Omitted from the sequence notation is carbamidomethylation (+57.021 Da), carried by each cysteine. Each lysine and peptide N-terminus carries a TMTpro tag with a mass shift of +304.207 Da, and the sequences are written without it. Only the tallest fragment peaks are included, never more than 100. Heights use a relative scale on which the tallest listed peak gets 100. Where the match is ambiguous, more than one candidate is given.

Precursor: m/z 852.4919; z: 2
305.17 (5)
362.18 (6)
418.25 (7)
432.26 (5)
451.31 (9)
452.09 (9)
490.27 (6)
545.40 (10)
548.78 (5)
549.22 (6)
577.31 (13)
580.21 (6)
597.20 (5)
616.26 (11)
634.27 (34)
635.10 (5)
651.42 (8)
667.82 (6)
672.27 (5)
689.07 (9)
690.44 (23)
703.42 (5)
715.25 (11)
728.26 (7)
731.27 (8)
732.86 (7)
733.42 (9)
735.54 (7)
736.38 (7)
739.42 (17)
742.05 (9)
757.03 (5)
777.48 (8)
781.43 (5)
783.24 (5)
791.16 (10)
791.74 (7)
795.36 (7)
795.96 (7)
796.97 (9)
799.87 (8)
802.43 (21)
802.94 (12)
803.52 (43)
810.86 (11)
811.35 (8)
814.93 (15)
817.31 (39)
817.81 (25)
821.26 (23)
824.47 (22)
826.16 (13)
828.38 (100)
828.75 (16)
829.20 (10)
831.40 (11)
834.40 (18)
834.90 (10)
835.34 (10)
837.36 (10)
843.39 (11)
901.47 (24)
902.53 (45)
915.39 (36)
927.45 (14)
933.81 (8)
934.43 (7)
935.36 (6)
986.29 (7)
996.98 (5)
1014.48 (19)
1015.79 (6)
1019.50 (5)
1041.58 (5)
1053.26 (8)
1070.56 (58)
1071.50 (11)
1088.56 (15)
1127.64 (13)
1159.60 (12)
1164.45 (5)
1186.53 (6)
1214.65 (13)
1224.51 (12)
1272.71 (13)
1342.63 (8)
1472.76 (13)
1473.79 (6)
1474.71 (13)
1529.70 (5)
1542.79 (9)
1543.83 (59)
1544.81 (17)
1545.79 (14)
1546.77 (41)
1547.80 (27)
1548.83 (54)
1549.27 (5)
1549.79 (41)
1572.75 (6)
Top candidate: GQSLIVWAIAEGR
Match probability: 99%
Also possible: n/a
Mods: only the fixed ones | Calculated monoisotopic mass: 1702.9691 Da | Precursor mass error: +0.1 ppm | Intensity explained: 29% | Cleavages seen: 11 of 12 | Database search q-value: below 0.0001 | Measured neutral mass: 1702.969 Da | Order taken from the database: A10-E11
Peak labels: {"1070.56": "b7-H2O+", "902.53": "b6+", "803.52": "b5+", "901.47": "y8+", "690.44": "b4+", "802.43": "y7+", "1014.48": "y9+", "1088.56": "b7+", "1472.76": "b11+", "1214.65": "y11+", "1127.64": "y10+", "1272.71": "b9+", "577.31": "b3+", "1159.60": "b8+", "1071.50": "b7-H2O+ isotope", "616.26": "y6+", "843.39": "prec-H2O++", "545.40": "y5+", "451.31": "y8++", "1342.63": "y12+", "490.27": "b2+", "362.18": "b1+", "549.22": "a3+", "1473.79": "b11+ isotope", "1529.70": "b12+", "432.26": "y4+"}

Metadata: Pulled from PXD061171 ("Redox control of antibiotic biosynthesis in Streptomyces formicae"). Biological source: Streptomyces formicae. Peptides were produced with trypsin as the protease. Spectra from Orbitrap Eclipse, fragmentation method CID. Low-resolution MS/MS; allow 0.5 m/z on fragment masses.